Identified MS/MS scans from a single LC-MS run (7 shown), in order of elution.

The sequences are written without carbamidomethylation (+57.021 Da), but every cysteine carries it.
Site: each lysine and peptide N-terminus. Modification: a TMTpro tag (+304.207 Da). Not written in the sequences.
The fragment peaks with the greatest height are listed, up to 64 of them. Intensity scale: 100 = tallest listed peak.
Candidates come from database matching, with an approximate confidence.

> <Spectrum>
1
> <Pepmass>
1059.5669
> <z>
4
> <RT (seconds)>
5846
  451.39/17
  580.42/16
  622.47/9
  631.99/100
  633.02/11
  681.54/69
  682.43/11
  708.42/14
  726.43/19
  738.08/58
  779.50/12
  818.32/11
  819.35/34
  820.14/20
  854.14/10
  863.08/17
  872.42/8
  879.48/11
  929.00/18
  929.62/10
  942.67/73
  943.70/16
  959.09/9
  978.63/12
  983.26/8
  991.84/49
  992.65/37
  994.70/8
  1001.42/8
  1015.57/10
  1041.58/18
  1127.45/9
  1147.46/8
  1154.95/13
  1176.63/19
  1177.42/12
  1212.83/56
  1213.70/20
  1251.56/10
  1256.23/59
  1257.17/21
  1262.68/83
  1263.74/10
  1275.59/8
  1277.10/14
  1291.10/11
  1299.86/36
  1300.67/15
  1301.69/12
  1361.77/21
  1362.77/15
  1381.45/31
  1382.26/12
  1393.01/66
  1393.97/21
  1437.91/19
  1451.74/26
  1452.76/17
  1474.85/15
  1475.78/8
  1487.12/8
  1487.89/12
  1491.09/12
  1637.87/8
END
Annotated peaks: [(451.39, "y1 +K"), (580.42, "y2 +E"), (708.42, "y3 +Q"), (779.50, "y4 +A"), (1451.74, "y10"), (726.43, "y10++"), (942.67, "y11++ +K"), (1154.95, "y14++ +YYV"), (1212.83, "y15++ +D"), (1256.23, "y16++ +S"), (1299.86, "y17++ +S"), (1381.45, "y18++ +Y"), (1437.91, "y19++ +L"), (959.09, "y19+++"), (1487.12, "y20++ +V"), (622.47, "b3 +AFV"), (879.48, "b5 +EQ"), (978.63, "b6 +V"), (1262.68, "b9 +ANV"), (631.99, "b9++"), (1361.77, "b10 +V"), (681.54, "b10++"), (1474.85, "b11 +L"), (738.08, "b11++"), (1637.87, "b12 +Y"), (1127.45, "b17++"), (1176.63, "b18++ +V"), (1393.01, "b19++ +K"), (1491.09, "b21++ +PV"), (991.84, "y20+++ or y12++"), (1263.74, "b9 iso1"), (1362.77, "b10 iso1"), (1452.76, "y10 iso1"), (1475.78, "b11 iso1")]
Top candidate: AFVEQVANVVLYSSDYYVKPVAM[+15.9949]EEAQEK
Confidence: 0.99

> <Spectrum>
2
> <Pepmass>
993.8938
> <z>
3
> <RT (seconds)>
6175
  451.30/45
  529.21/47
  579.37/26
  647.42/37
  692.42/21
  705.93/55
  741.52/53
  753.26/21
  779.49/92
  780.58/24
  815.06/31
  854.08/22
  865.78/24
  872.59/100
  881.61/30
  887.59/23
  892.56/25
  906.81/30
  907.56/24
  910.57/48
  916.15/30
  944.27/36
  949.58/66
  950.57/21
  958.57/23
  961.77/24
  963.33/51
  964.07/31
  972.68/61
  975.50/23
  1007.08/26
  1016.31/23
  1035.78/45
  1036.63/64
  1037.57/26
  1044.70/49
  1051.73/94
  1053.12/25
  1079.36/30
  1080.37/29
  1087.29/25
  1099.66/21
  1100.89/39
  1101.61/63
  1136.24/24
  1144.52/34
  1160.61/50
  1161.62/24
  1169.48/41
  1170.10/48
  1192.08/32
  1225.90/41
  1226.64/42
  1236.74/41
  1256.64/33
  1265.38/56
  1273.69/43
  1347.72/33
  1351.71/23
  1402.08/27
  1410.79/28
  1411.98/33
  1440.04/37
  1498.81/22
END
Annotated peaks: [(451.30, "y1 +K"), (579.37, "y2 +Q"), (692.42, "y3 +L"), (779.49, "y4 +S"), (892.56, "y5 +I"), (949.58, "y6 +G"), (1036.63, "y7 +S"), (1236.74, "y9 +SL"), (1351.71, "y10 +D"), (1498.81, "y11 +F"), (854.08, "y13++ +HA"), (910.57, "y14++ +L"), (1160.61, "b8"), (1273.69, "b9 +L"), (1410.79, "b10 +H"), (705.93, "b10++"), (741.52, "b11++ +A"), (815.06, "b12++ +F"), (872.59, "b13++ +D"), (916.15, "b14++ +S"), (972.68, "b15++ +L"), (1016.31, "b16++ +S"), (1044.70, "b17++ +G"), (1100.89, "b18++ +I"), (1144.52, "b19++ +S"), (1265.38, "b21++ +LQ"), (1007.08, "b16-H2O++"), (780.58, "y4 iso1"), (950.57, "y6 iso1"), (1037.57, "y7 iso1"), (1161.62, "b8 iso1")]
Top candidate: VDLSNVLDLHAFDSLSGISLQK
Confidence: 0.99

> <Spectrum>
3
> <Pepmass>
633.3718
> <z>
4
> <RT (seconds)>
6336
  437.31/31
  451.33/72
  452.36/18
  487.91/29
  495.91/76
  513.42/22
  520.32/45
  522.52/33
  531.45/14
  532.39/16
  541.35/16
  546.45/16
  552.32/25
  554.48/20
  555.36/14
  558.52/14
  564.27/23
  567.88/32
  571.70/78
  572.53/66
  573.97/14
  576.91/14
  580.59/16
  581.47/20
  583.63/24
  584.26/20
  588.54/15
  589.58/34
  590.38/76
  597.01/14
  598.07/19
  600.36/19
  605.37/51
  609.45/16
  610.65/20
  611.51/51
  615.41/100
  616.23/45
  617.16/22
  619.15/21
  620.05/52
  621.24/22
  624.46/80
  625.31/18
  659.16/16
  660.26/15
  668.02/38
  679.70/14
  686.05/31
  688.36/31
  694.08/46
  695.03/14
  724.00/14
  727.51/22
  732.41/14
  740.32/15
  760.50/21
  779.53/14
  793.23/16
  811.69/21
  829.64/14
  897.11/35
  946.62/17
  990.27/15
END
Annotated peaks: [(451.33, "y1 +K"), (552.32, "y2 +T"), (686.05, "y9++"), (829.64, "y12++ +TSV"), (760.50, "b4"), (694.08, "b10++"), (897.11, "b13++ +DQY"), (990.27, "b15++ +VS"), (946.62, "b14++ or a6"), (452.36, "y1 iso1")]
Top candidate: LDINITSVLIDQYVSTK
Confidence: 0.90

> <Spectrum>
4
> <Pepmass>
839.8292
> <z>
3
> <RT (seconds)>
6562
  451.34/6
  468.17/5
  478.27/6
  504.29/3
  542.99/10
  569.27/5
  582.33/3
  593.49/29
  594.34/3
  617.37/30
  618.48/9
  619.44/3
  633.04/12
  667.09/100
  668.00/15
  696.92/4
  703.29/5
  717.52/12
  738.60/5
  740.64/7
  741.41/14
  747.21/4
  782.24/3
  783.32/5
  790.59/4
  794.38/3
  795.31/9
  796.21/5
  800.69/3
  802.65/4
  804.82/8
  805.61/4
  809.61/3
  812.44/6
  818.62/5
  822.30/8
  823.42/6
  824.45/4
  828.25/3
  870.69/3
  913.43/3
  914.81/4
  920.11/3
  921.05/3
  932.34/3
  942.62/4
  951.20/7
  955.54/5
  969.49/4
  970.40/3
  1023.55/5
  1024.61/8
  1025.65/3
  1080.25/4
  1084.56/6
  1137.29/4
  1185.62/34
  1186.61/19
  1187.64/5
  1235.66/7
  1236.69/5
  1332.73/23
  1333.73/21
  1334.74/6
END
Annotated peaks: [(1024.61, "y10"), (1235.66, "y12 +PN"), (1332.73, "y13 +P"), (667.09, "y13++"), (717.52, "y14++ +T"), (504.29, "b2 +QA"), (617.37, "b3 +L"), (955.54, "b6 +PQL"), (1084.56, "b7 +E"), (542.99, "b7++"), (1185.62, "b8 +T"), (593.49, "b8++"), (1023.55, "b17++"), (1025.65, "y10 iso1"), (1186.61, "b8 iso1"), (1236.69, "y12 iso1"), (1333.73, "y13 iso1")]
Top candidate: QALPQLETPPNPSALLALLAR
Confidence: 0.90

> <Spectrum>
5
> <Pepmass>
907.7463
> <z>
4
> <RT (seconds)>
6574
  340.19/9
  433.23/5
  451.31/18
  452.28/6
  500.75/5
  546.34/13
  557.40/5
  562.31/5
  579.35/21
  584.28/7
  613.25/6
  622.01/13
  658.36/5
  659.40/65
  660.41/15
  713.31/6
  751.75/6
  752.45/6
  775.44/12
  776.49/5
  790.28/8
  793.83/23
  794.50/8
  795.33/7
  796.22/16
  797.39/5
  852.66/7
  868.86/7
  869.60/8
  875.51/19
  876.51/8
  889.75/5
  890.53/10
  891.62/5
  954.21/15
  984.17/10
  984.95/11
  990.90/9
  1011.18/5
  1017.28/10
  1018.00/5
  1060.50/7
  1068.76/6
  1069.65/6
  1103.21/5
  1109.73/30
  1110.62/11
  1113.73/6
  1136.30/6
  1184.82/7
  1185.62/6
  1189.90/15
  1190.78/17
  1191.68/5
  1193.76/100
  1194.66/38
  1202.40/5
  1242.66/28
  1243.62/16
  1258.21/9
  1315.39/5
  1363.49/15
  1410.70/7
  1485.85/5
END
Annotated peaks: [(451.31, "y1 +K"), (579.35, "y2 +Q"), (340.19, "y3++ +V"), (775.44, "y4 +P"), (890.53, "y5 +D"), (613.25, "y8++ +STM[+15.9949]"), (868.86, "y12++"), (954.21, "y14++ +GL"), (1109.73, "y17++ +PTL"), (1193.76, "y19++ +PA"), (1258.21, "y20++ +E"), (1363.49, "y22++ +PL"), (433.23, "b1 +Q"), (546.34, "b2 +I"), (659.40, "b3 +L"), (1113.73, "b7"), (1242.66, "b8 +E"), (622.01, "b8++"), (1410.70, "b10 +PA"), (562.31, "y2-NH3"), (852.66, "b13-H2O++"), (875.51, "a5"), (452.28, "y1 iso1"), (776.49, "y4 iso1"), (891.62, "y5 iso1"), (1243.62, "b8 iso1")]
Top candidate: QILPFPLEPAPTLGLFSNYSTM[+15.9949]DPVQK
Confidence: 0.99

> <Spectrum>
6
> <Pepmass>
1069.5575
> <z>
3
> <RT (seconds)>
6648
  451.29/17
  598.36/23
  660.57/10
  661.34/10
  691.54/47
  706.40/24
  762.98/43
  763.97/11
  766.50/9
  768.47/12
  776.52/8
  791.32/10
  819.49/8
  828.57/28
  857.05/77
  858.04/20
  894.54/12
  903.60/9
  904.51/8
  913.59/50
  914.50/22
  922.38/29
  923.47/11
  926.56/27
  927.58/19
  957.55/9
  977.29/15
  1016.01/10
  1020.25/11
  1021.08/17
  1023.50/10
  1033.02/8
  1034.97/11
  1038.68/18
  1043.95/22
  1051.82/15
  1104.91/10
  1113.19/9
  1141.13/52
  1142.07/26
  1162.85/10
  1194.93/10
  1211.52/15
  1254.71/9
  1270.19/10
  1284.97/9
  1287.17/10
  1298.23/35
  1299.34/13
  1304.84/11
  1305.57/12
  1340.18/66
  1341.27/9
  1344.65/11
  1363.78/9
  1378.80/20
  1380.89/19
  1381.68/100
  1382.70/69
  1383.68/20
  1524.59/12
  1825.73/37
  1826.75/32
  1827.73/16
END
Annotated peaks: [(451.29, "y1 +K"), (598.36, "y2 +F"), (768.47, "y4 +GL"), (926.56, "y6 +GT"), (1381.68, "y10"), (691.54, "y10++"), (776.52, "y12++ +GI"), (1034.97, "y16++"), (922.38, "b6"), (1298.23, "b9 +SEC"), (1524.59, "b11 +II"), (762.98, "b11++"), (828.57, "b12++ +M"), (857.05, "b13++ +G"), (1825.73, "b14 +I"), (913.59, "b14++"), (1141.13, "b18++"), (1305.57, "b22++"), (1378.80, "b23++ +F"), (1363.78, "y10-H2O"), (819.49, "b12-H2O++"), (923.47, "b6 iso1"), (927.58, "y6 iso1"), (1299.34, "b9 iso1"), (1382.70, "y10 iso1"), (1826.75, "b14 iso1")]
Top candidate: DSVCGVSECIIMGIPMNIGTGLFK
Confidence: 0.99

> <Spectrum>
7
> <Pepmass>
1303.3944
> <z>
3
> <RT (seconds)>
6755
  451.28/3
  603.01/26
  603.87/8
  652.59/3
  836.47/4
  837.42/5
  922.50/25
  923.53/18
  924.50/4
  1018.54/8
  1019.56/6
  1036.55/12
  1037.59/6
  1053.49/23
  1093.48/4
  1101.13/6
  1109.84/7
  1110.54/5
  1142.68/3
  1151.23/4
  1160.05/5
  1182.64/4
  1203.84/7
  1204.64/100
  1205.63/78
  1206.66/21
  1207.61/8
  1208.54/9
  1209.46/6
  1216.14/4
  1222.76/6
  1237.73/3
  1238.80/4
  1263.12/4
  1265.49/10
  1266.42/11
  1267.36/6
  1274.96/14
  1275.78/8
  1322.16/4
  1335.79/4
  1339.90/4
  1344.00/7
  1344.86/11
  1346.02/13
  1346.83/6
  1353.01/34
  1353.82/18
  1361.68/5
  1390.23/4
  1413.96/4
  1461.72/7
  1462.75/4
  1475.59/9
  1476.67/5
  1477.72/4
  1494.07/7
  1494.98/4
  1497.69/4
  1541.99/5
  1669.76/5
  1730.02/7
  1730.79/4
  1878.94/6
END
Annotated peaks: [(451.28, "y1 +K"), (922.50, "y5"), (1204.64, "y8 +PGQ"), (603.01, "y8++"), (1461.72, "y11 +TGV"), (1322.16, "y22++"), (836.47, "b5"), (1036.55, "b7 +SI"), (1093.48, "b8 +G"), (1208.54, "b9 +D"), (1475.59, "b12 +GPL"), (1053.49, "b18++"), (1160.05, "b20++ +IT"), (1274.96, "b22++ +QT"), (1353.01, "b24++ +GV"), (1018.54, "b7-H2O"), (1151.23, "b20-H2O++"), (1265.49, "b10 or b22-H2O++"), (1019.56, "b7-H2O iso1"), (1037.59, "b7 iso1"), (1205.63, "y8 iso1"), (1209.46, "b9 iso1"), (1462.75, "y11 iso1"), (1476.67, "b12 iso1")]
Top candidate: VLAFTSIGDGPLSSDIQVITQTGVPGQPLNFK
Confidence: 0.90

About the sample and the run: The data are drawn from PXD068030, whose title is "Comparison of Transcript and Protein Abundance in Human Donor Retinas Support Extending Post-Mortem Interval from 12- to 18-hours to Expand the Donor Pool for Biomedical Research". The biological material was derived from Homo sapiens. Retina punches were lysed in SDS/TEAB by bead beating and sonication, then S-Trap trypsin digested and TMTpro 16-plex labelled. The mixture was split into 20 online high-pH fractions, then run on low-pH 140-min RP LC on an Orbitrap Eclipse with SPS-MS3. Sample details: material: retina (macular punch inferior to fovea); mixed in multiplex: post-mortem interval 12 h and 18 h, 7 donors; fraction: high pH fraction 34% acetonitrile. Digestion: trypsin. Acquisition details: instrument Orbitrap Eclipse, fragmentation CID. Expect fragment mass errors of up to 0.5 m/z.